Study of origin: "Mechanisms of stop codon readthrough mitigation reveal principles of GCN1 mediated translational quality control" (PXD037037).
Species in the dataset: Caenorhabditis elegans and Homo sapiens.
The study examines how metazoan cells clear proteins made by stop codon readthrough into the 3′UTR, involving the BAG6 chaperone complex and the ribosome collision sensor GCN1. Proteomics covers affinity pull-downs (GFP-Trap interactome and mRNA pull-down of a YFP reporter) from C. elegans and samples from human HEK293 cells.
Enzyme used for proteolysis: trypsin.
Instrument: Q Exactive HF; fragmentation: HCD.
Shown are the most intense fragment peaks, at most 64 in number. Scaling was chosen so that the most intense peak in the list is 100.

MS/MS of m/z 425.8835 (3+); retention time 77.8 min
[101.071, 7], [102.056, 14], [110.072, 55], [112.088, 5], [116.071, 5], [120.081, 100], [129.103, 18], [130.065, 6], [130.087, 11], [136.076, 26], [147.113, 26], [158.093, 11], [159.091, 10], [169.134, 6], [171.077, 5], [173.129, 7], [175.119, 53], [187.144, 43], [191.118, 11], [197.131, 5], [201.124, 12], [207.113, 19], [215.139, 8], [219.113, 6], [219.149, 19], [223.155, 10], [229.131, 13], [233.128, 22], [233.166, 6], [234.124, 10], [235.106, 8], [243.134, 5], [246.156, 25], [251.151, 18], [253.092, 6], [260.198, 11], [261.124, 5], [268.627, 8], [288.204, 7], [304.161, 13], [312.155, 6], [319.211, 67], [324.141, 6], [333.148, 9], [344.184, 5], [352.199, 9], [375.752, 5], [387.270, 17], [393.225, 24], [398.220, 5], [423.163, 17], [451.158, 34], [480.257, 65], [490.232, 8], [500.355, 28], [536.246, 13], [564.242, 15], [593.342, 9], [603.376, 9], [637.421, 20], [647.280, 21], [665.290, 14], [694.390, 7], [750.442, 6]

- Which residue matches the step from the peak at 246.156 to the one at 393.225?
  Difference 147.069, in line with phenylalanine (F) (residue mass 147.068).

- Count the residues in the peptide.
  The peptide has 11 residues.

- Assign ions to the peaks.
  a1 102.056, imm H 110.072, imm R-NH3 112.088, imm F 120.081, y1-NH3 158.093, int(IS-CO) 173.129, y1 175.119, int(IT-CO) 187.144, int(FA-CO) 191.118, int(IT-H2O) 197.131, int(IS) 201.124, int(SF-CO) 207.113, int(IT) 215.139, int(FA) 219.113, int(HI-CO) 223.155, y2-NH3 229.131, int(SF) 235.106, y2 246.156, int(HI) 251.151, int(DH) 253.092, b6-H2O 2+ 333.148, int(HIT) 352.199, y3 393.225, b4-H2O 451.158, y4 480.257, b5-H2O 564.242, y5 593.342, b6-H2O 665.290, y6 694.390

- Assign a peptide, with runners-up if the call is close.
  ESDHITISFAR
Match probability: 0.99

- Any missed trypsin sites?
  Missed sites: 0.

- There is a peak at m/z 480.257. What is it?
  m/z 480.257 represents y4, namely the last 4 residues (SFAR), charge 1+.

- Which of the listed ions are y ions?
  y1, y2, y3, y4, y5 and y6.